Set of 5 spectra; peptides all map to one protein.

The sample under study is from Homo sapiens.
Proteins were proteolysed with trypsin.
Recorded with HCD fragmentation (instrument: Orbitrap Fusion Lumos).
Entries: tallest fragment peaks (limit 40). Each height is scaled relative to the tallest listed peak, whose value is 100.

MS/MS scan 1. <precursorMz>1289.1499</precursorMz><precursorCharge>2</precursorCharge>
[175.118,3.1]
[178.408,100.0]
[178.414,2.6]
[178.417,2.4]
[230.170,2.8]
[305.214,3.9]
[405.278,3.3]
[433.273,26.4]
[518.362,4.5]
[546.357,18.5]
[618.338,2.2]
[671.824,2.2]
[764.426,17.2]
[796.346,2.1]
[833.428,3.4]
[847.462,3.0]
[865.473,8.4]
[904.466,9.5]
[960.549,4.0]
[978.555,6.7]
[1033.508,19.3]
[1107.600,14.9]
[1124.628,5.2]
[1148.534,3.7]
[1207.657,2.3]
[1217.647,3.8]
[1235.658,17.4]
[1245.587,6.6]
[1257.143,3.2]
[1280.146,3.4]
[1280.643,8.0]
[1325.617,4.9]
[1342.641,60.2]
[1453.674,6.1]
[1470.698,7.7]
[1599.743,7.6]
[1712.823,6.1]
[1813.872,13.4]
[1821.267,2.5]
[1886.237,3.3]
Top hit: (tmtpro)-QIW(diox)TLEQPPDEAGSAAVC(cam)LR 0.90
Assignments: y13 at 1342.641, b1 at 433.273, y10 at 1033.508, b2 at 546.357, b7 at 1235.658, b3 at 764.426, b6 at 1107.600, y17 at 1813.872, y9 at 904.466, b4 at 865.473, prec-NH3++ at 1280.643, y14 at 1470.698, y15 at 1599.743, b5 at 978.555, y12 at 1245.587, y14-NH3 at 1453.674, y16 at 1712.823, y13-NH3 at 1325.617, a2 at 518.362, b5-H2O at 960.549, intact tag at 305.214, b7-H2O at 1217.647, y11 at 1148.534, prec-H2O++ at 1280.146, y8 at 833.428, a1 at 405.278, y1 at 175.118, b4-H2O at 847.462, a7 at 1207.657, y13++ at 671.824, y5 at 618.338

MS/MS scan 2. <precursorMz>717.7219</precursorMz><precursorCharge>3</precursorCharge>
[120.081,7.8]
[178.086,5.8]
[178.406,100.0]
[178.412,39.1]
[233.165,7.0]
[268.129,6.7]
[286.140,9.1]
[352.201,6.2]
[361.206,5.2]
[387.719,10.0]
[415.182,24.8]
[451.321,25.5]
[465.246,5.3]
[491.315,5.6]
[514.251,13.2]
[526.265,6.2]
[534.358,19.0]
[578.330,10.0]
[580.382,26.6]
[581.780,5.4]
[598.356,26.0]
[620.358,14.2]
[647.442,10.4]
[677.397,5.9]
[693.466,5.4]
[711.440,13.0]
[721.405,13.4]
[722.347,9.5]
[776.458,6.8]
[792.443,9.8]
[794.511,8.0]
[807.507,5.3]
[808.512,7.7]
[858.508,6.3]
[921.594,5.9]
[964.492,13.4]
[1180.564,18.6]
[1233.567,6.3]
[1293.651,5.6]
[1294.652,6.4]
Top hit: (tmtpro)-SVETAGDSELFLM(ox)K(tmtpro) 0.99
Assignments: y2 at 598.356, y1 at 451.321, y2-CH4SO at 534.358, b9 at 1180.564, b3 at 620.358, b4 at 721.405, b7 at 964.492, y3 at 711.440, y3-CH4SO at 647.442, b5 at 792.443, y4-CH4SO at 794.511, F immonium at 120.081, b10 iso1 at 1294.652, y4 at 858.508, b10 at 1293.651, b2 at 491.315

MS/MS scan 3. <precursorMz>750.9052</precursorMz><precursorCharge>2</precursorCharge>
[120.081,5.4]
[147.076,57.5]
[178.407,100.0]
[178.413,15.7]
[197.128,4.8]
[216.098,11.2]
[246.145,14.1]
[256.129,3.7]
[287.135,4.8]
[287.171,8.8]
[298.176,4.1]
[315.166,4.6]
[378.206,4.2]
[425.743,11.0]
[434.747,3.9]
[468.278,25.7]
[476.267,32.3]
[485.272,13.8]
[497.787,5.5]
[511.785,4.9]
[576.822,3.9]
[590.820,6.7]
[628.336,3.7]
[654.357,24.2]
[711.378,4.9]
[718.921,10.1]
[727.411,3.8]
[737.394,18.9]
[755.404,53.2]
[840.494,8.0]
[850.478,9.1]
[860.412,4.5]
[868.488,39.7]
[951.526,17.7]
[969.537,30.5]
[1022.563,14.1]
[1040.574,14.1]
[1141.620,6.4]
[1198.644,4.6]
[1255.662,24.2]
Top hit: (tmtpro)-YWTLTATGGVQ 0.99
Assignments: y1 at 147.076, b3 at 755.404, b4 at 868.488, b5 at 969.537, b1 at 468.278, b2 at 654.357, b9 at 1255.662, b3-H2O at 737.394, b5-H2O at 951.526, y2 at 246.145, b6-H2O at 1022.563, b6 at 1040.574, int. TGG at 216.098, b4-H2O at 850.478, a4 at 840.494, b7 at 1141.620, int. ATGG at 287.135, int. TGGV at 315.166, b8 at 1198.644, a3 at 727.411

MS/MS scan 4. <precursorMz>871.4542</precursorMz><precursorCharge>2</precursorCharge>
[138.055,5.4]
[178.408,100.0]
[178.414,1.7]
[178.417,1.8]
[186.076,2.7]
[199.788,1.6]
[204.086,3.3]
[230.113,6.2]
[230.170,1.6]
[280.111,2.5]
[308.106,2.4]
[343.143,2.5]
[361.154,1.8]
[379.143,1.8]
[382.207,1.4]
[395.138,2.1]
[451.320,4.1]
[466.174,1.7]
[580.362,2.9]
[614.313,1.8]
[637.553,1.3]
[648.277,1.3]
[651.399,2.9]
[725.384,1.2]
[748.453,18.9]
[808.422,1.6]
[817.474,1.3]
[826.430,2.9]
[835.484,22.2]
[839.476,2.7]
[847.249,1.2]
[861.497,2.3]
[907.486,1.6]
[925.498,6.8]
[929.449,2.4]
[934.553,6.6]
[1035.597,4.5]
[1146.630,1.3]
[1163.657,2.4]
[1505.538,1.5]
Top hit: LSC(cam)FAQTVSPAEK(tmtpro) 0.90
Assignments: y5 at 835.484, y4 at 748.453, y6 at 934.553, y7 at 1035.597, y1 at 451.320, y2 at 580.362, y3 at 651.399, b3-H2O at 343.143, y8 at 1163.657, int. SC(cam)F at 395.138, int. C(cam)FA at 379.143, b3 at 361.154, int. SC(cam)FA at 466.174, y5-H2O at 817.474, y8-NH3 at 1146.630

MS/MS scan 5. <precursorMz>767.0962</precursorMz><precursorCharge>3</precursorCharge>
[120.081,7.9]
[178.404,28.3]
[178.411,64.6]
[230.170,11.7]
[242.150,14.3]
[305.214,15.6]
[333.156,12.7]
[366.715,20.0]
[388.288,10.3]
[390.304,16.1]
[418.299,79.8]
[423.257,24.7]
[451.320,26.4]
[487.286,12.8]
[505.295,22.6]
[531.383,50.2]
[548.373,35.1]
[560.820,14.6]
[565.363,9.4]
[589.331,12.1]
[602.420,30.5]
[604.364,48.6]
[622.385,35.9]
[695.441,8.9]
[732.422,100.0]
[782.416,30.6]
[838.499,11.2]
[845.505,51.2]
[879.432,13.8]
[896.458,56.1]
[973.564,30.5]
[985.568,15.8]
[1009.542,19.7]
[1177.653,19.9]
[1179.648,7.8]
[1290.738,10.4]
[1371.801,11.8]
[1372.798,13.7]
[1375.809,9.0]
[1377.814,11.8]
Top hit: (tmtpro)-EAVQIQFGLINC(cam)GNK(tmtpro) 0.99
Assignments: b4 at 732.422, y5 at 896.458, b5 at 845.505, b3 at 604.364, y3 at 622.385, y4 at 782.416, b6 at 973.564, y1 at 451.320, b2 at 505.295, b8 at 1177.653, y6 at 1009.542, intact tag at 305.214, int. QI at 242.150, y5-NH3 at 879.432, b2-H2O at 487.286, int. QFG at 333.156, b9 at 1290.738, y2 at 565.363, F immonium at 120.081, y8 at 1179.648

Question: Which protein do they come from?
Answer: Fascin (FSCN1, Q16658).

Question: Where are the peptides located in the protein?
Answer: EAVQIQFGLINCGNK (8-22), QIWTLEQPPDEAGSAAVCLR (44-63), LSCFAQTVSPAEK (119-131), YWTLTATGGVQ (314-324), SVETAGDSELFLMK (366-379).

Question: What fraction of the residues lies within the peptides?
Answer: Covered residues: 73/493 (15%).